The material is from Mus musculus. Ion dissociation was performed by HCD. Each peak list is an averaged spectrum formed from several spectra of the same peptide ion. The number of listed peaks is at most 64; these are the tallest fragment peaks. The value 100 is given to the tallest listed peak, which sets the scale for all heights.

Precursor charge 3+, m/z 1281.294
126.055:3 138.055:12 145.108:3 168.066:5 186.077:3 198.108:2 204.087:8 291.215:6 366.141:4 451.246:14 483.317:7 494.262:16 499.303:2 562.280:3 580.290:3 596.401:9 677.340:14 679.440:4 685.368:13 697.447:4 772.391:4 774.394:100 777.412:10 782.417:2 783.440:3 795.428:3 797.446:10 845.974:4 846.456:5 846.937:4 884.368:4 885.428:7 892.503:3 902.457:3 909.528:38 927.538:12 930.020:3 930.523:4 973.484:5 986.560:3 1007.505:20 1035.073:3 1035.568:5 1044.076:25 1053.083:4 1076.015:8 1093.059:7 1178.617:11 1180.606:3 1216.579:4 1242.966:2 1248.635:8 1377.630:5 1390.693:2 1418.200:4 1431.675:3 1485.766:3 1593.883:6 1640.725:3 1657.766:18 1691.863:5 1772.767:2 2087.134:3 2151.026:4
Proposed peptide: (itraq4)-RLS(ph)LTPDPEK(itraq4)GEPPALDPESQGGEAQPPEC(cam)K(itraq4) 90%; (itraq4)-RLSLT(ph)PDPEK(itraq4)GEPPALDPESQGGEAQPPEC(cam)K(itraq4) 10%
Too few site-determining ions to place the modification firmly.
PTMs: an iTRAQ 4-plex tag on the N-terminus, phosphorylation on S3, an iTRAQ 4-plex tag on K10, carbamidomethylation on C30 and an iTRAQ 4-plex tag on K31 | Elemental formula: C153[13C]9H262N42[15N]3O58PS | Theoretical neutral mass: 3840.8607 Da | Intensity explained: 79% | Protein match: FK506-binding protein 15 (Fkbp15, Q6P9Q6)
Identified fragments, taking the likeliest candidate:
145.108,intact tag
291.215,y1
451.246,y2
483.317,b3-H3PO4
494.262,PPALD internal
499.303,PEK(itraq4) internal
562.280,y3-H2O
580.290,y3
596.401,b4-H3PO4
677.340,y4
685.368,PEK(itraq4)GE internal
697.447,b5-H3PO4
774.394,y5
777.412,b5-H2O
782.417,PEK(itraq4)GEP internal
795.428,b5
797.446,b12-H3PO4^2
845.974,b13-H3PO4^2
885.428,y6-NH3
902.457,y6
909.528,b7-H3PO4
930.020,b15-H3PO4^2
930.523,b15-H3PO4^2+i
973.484,y7
986.560,b16-H3PO4^2
1007.505,b7
1044.076,b17-H3PO4^2
1076.015,y19^2
1093.059,b17^2
1216.579,y10
1248.635,precursor-H3PO4^3
1418.200,y24^2
1431.675,y12
1485.766,b26-H3PO4^2
1593.883,b12-H3PO4
1640.725,y14-NH3
1657.766,y14
1691.863,b12
1772.767,y15
2087.134,b17-H3PO4
2151.026,y19